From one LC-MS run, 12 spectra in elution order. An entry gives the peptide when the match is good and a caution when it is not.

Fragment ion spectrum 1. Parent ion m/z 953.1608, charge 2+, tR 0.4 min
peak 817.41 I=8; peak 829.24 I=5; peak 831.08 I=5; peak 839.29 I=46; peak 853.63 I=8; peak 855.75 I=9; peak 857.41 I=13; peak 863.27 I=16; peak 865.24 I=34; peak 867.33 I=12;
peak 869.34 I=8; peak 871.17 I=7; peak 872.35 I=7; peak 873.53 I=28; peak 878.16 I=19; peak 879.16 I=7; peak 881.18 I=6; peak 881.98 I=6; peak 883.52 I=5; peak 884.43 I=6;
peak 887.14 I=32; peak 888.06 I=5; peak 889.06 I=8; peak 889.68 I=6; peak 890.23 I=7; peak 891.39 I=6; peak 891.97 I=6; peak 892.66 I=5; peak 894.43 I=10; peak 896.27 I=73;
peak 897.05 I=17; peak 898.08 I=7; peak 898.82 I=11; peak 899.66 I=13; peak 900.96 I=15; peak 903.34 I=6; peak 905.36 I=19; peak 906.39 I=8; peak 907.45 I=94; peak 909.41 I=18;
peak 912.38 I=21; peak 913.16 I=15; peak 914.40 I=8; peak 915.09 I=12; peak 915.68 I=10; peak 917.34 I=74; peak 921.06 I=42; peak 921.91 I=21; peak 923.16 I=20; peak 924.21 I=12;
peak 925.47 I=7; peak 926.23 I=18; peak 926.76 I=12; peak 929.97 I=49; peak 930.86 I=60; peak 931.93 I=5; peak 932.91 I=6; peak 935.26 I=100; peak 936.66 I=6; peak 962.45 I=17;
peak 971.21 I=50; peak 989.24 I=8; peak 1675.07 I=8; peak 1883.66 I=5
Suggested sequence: no reliable match
Observed mass: 1904.307 Da

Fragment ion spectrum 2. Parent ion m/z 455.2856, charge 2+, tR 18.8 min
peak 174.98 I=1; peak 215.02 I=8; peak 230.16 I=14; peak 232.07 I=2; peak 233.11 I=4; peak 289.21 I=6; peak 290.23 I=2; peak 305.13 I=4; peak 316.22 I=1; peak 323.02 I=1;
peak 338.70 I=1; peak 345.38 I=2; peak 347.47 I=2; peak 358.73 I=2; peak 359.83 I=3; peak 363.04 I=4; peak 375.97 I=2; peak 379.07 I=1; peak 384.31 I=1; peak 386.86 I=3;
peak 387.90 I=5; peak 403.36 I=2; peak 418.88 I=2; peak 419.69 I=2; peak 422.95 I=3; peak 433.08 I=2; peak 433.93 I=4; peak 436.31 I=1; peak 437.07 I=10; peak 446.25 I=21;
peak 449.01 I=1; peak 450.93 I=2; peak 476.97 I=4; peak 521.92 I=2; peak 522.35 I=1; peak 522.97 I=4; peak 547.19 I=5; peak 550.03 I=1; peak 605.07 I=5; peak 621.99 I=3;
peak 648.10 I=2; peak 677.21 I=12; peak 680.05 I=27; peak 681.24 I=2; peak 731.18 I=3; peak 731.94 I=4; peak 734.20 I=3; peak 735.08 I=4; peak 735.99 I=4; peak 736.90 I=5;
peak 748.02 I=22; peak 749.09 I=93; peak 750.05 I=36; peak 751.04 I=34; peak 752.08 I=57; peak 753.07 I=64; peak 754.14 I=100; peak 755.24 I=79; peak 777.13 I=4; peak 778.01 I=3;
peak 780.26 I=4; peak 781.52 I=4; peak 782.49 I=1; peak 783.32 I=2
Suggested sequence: unassigned
Observed mass: 908.557 Da

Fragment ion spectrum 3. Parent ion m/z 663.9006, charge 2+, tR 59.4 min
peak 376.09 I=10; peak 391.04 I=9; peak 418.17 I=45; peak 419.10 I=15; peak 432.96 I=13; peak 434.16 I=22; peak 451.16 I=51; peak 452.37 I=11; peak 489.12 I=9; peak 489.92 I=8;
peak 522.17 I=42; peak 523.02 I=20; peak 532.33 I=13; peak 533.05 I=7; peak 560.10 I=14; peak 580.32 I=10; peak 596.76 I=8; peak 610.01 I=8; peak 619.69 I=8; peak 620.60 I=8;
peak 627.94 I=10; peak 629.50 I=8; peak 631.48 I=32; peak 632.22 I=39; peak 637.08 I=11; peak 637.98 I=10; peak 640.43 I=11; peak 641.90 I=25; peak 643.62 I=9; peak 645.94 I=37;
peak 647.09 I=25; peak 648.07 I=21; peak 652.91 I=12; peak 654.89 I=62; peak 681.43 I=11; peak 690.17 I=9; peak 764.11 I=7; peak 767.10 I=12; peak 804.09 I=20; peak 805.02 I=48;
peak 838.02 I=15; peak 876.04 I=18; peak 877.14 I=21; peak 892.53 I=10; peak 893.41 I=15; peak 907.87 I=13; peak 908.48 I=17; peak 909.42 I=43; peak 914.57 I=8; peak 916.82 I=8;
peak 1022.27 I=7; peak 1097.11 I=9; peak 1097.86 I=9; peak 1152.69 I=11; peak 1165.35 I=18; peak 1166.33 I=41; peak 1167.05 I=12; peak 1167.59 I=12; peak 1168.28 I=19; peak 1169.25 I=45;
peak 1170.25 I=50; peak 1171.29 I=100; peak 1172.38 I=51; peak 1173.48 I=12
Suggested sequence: no confident match
Observed mass: 1325.787 Da

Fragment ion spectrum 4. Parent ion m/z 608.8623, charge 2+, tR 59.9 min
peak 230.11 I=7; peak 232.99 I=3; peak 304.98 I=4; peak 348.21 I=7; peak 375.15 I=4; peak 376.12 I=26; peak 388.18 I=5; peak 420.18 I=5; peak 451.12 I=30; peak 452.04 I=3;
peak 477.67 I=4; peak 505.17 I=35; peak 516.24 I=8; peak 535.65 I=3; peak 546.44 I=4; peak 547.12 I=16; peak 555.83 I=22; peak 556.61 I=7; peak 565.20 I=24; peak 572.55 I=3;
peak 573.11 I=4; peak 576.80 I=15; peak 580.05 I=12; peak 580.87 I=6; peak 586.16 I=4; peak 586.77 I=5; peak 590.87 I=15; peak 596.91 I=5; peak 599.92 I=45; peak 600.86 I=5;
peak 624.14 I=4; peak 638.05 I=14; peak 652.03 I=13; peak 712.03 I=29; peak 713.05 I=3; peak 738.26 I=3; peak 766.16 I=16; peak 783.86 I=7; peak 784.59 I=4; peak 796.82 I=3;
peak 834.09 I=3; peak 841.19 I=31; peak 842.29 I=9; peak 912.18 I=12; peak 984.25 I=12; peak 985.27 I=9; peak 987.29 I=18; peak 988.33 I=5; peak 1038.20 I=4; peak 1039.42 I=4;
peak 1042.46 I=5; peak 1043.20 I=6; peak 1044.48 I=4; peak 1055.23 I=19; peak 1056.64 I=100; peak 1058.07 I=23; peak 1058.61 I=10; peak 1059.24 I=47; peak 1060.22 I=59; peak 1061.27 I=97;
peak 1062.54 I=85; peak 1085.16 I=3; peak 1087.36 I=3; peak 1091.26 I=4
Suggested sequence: none found
Observed mass: 1215.710 Da

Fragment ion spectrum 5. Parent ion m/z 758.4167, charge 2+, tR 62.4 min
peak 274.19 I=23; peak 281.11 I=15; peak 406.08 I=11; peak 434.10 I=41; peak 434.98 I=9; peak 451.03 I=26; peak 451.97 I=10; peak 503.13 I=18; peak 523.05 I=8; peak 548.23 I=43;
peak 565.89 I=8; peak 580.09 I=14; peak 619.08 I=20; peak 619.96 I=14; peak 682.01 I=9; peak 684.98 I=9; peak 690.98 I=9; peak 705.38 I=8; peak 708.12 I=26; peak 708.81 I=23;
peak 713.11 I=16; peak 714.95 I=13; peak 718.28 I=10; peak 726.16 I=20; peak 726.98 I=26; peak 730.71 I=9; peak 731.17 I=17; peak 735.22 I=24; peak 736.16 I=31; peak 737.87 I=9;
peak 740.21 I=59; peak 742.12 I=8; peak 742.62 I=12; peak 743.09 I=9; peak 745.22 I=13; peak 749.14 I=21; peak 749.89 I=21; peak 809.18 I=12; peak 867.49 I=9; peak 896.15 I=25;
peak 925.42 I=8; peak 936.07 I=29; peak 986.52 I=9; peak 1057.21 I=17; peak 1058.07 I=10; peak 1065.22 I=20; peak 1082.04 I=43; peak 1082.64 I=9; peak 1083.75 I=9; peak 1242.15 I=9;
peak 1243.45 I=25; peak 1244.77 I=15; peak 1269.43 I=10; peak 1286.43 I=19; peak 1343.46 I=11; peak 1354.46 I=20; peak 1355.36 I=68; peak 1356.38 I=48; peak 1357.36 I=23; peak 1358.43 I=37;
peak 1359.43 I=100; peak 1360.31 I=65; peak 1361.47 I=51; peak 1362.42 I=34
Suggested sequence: [+304.2071]-EWSTQEK[+304.2071]
Conf.: medium
Other candidates: none close
Observed mass: 1514.819 Da
Explained peaks:
451.03 → y1
580.09 → y2
708.12 → y3
809.18 → y4
896.15 → y5
434.10 → b1
936.07 → b5
1065.22 → b6
406.08 → a1
749.14 → prec-H2O 2+
434.98 → b1 isotope
451.97 → y1 isotope

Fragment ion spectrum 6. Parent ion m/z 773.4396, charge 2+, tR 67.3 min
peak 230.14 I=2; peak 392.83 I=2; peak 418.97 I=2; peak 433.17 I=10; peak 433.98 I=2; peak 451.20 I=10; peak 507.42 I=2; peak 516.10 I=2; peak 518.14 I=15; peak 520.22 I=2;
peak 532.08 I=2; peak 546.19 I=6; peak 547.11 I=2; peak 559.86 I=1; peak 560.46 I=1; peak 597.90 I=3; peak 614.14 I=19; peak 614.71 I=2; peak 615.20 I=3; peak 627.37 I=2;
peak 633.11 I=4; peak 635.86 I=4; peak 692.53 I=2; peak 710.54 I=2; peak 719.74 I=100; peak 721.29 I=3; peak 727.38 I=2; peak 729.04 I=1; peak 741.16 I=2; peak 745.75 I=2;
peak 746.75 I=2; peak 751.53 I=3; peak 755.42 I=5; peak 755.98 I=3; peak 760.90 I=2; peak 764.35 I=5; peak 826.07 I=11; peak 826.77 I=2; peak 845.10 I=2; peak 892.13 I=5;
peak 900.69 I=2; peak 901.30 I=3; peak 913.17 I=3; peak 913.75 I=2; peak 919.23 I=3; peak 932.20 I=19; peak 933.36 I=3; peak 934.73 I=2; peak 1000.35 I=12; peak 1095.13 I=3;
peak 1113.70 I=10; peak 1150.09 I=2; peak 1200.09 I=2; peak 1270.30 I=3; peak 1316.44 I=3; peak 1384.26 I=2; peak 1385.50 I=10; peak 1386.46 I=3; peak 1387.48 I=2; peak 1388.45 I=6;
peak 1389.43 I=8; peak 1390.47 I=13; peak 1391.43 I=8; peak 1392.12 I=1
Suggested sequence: [+304.2071]-QISSPDYK[+304.2071]
Conf.: fairly high
Other candidates: none close
Theoretical neutral mass: 1544.8696 Da; Mass error: -3.2 ppm; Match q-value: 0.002; Observed mass: 1544.865 Da
Explained peaks:
451.20 → y1
614.14 → y2
826.07 → y4
1000.35 → y6
1113.70 → y7
433.17 → b1
546.19 → b2
633.11 → b3
932.20 → b6
518.14 → a2
764.35 → prec-H2O 2+
433.98 → b1 isotope
547.11 → b2 isotope
933.36 → b6 isotope

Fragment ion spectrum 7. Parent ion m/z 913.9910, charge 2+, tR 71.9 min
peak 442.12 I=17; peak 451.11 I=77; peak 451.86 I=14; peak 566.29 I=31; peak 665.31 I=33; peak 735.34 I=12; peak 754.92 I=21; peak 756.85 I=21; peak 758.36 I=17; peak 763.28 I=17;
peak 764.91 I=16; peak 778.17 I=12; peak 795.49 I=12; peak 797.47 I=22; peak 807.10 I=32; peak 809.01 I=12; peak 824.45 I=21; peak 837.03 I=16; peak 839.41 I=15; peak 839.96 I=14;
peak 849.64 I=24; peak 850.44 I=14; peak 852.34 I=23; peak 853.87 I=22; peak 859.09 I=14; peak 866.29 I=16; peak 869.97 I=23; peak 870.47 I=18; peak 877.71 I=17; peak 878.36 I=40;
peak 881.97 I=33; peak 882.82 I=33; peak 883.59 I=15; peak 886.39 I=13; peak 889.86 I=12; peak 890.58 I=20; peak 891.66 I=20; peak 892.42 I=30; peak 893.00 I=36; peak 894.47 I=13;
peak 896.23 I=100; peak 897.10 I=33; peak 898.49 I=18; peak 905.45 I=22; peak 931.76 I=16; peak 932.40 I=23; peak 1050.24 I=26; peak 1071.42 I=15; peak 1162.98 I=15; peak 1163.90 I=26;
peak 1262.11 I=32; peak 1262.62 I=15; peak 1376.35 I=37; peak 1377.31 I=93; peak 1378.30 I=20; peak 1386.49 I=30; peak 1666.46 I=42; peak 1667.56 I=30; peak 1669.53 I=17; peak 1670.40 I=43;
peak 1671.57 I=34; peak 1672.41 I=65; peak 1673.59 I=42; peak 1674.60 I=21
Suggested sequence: [+304.2071]-HGEEYEIVDK[+304.2071]
Conf.: low
Other candidates: none close
Observed mass: 1825.967 Da
Explained peaks:
451.11 → y1
566.29 → y2
665.31 → y3
778.17 → y4
442.12 → b1
1376.35 → b9

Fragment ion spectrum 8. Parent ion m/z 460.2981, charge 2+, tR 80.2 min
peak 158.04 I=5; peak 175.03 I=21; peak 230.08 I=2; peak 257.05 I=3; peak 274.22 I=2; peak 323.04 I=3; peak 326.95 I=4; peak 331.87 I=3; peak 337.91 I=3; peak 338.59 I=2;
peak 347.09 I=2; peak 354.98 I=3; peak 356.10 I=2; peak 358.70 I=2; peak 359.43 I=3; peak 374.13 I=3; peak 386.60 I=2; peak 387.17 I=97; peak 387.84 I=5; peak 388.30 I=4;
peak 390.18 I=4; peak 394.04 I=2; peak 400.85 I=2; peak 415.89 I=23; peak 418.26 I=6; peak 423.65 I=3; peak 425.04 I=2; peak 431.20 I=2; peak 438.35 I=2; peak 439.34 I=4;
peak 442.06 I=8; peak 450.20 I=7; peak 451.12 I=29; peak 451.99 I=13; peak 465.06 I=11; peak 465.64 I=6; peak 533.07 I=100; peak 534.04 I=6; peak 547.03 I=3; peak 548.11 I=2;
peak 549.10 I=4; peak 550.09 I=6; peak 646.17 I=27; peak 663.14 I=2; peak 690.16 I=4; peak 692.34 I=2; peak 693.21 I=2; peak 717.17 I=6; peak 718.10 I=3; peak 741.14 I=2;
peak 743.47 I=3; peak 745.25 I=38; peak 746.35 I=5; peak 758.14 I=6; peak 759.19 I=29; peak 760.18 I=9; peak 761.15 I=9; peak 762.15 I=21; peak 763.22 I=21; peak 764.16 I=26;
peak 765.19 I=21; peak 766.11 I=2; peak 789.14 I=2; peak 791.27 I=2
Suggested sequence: no confident match
Observed mass: 918.582 Da

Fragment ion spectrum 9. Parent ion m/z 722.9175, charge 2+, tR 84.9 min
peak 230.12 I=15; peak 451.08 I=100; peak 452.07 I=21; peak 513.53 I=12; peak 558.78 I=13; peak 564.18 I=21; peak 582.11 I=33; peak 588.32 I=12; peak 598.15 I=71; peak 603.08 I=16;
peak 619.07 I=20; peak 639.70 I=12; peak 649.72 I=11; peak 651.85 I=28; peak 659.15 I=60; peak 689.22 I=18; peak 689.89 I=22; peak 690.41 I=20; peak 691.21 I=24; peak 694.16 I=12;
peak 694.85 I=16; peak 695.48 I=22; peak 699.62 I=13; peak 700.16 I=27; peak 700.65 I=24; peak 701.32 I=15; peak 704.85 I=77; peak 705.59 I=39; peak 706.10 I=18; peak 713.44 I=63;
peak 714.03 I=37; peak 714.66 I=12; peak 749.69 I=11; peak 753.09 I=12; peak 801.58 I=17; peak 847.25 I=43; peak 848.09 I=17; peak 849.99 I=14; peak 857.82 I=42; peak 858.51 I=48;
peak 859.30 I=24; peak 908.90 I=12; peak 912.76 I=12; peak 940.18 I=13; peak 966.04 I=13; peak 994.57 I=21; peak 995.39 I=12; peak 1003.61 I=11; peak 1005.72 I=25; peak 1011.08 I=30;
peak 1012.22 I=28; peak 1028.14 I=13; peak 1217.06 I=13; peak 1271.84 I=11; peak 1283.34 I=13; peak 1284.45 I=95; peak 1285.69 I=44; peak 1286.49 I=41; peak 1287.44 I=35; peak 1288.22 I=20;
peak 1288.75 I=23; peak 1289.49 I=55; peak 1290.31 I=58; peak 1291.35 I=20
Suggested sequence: unknown
Observed mass: 1443.820 Da

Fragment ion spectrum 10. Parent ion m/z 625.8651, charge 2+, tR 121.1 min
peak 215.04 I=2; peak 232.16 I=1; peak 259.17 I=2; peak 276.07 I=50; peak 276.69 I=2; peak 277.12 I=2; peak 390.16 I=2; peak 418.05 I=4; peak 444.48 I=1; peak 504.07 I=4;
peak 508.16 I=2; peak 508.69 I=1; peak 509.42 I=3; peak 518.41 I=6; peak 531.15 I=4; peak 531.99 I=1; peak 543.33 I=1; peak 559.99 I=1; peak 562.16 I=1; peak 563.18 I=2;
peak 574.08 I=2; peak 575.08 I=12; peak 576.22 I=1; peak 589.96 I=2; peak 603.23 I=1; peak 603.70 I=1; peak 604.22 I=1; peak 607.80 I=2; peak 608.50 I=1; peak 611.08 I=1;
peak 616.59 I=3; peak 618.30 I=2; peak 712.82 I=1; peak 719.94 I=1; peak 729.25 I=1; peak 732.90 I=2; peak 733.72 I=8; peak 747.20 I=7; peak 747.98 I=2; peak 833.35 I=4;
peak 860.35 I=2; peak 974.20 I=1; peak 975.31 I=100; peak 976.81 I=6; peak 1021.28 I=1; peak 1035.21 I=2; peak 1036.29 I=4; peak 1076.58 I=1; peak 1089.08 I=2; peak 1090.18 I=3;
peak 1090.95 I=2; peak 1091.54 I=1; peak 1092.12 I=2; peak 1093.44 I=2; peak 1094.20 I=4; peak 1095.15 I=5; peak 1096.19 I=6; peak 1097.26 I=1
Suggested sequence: [+304.2071]-LLSELDTR
Conf.: fairly high
Other candidates: none close
Theoretical neutral mass: 1249.7203 Da; Mass error: -3.7 ppm; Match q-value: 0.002; Observed mass: 1249.716 Da
Explained peaks:
276.07 → y2
504.07 → y4
833.35 → y7
418.05 → b1
531.15 → b2
747.20 → b4
975.31 → b6
616.59 → prec-H2O 2+
531.99 → b2 isotope

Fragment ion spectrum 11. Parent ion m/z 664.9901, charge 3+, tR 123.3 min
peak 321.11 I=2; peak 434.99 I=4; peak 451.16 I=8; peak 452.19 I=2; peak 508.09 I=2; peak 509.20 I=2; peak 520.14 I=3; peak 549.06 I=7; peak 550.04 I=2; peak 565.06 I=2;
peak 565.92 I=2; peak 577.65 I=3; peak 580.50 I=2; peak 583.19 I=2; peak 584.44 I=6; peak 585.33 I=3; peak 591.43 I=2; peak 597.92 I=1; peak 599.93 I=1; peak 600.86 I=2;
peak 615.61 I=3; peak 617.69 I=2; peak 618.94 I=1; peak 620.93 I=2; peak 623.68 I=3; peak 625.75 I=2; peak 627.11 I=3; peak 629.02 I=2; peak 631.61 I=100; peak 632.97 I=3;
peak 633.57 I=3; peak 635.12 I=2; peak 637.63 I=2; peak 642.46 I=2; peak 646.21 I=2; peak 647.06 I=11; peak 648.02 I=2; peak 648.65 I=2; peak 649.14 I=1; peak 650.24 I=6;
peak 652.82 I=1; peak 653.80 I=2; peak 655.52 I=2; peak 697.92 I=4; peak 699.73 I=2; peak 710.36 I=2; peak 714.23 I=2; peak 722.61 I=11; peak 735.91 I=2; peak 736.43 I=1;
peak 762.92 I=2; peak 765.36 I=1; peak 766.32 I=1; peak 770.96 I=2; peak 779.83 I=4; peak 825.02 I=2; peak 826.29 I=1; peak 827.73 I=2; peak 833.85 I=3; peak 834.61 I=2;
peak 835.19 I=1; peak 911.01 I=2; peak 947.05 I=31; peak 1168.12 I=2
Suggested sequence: [+304.2071]-NTGEGFEEYINPYR
Conf.: low
Other candidates: none close
Observed mass: 1991.948 Da
Explained peaks:
434.99 → y3
615.61 → y9 2+
722.61 → b10 2+
779.83 → b11 2+

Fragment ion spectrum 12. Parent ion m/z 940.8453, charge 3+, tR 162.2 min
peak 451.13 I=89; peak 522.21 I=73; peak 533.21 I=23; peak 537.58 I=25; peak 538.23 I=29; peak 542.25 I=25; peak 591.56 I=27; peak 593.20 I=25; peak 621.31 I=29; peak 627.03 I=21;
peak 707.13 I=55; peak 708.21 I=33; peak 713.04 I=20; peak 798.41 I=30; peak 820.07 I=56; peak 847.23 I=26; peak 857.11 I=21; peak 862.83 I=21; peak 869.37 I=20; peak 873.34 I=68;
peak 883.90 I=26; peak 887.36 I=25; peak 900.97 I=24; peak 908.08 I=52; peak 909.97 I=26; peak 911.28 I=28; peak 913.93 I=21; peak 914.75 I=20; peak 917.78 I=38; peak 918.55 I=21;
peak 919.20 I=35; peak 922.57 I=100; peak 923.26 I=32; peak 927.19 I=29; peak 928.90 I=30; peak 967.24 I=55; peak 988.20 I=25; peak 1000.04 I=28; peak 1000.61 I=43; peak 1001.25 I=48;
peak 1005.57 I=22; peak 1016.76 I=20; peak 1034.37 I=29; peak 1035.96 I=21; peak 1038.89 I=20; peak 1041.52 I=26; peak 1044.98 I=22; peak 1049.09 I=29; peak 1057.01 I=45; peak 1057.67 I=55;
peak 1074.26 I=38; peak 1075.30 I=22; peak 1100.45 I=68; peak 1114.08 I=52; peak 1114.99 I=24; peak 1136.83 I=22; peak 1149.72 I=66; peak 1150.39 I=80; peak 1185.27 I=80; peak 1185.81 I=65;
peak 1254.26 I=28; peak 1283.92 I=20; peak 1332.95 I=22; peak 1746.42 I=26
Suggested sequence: unknown
Observed mass: 2819.514 Da

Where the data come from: Sample species: Bacillus phage SPO1. Sample conditions: material: phage-infected cell lysate; extract: soluble protein after heat treatment (PISA); multiplexed conditions: buffer control, 3′3′-cGAMP 200 µM, 3′3′-cGG 200 µM; heat gradient 48–58 °C. Proteins were cut into peptides with trypsin. Which instrument and fragmentation? Orbitrap Eclipse and CID. Low-resolution MS/MS; allow 0.5 m/z on fragment masses.